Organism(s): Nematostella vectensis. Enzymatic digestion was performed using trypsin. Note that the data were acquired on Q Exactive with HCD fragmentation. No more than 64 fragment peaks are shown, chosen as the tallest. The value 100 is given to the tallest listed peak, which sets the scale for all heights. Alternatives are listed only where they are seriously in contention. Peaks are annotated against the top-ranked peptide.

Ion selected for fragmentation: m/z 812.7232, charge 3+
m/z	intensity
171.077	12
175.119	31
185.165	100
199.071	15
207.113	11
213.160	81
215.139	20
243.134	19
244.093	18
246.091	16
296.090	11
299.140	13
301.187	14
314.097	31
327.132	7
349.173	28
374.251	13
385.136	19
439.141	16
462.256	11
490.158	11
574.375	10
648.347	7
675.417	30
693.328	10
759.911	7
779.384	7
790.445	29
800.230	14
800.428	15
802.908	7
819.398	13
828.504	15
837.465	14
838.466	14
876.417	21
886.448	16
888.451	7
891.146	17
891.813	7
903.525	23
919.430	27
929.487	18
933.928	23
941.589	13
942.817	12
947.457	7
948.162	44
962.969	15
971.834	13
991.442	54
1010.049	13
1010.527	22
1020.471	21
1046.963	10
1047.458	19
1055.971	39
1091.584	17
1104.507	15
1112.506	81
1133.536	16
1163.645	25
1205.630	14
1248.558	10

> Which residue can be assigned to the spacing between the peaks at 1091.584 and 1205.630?
The separation is 114.046, consistent with asparagine (N) at residue mass 114.043.

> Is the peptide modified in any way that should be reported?
No, there is none to report.

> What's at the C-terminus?
R, arginine.

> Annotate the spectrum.
y1: 175.119
a2: 185.165
b2: 213.160
internal-LE-28: 215.139
internal-LE: 243.134
internal-EN: 244.093
y3: 374.251
y5: 574.375
y6: 675.417
y7: 790.445
y15(2+): 819.398
y16(2+): 876.417
y8: 903.525
y17(2+): 933.928
y18(2+): 991.442
y19-18(2+): 1046.963
y19-17(2+): 1047.458
y19(2+): 1055.971
y10: 1091.584
y20(2+): 1112.506
y11: 1205.630

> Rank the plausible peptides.
IVLEDDNSSEENGMLDTSLAKR - 99%
Probably mixed in: MNEDINEEWISDK (2+), giving b2 246.091, y3 349.173, y4 462.256, b4 490.158, y8 1020.471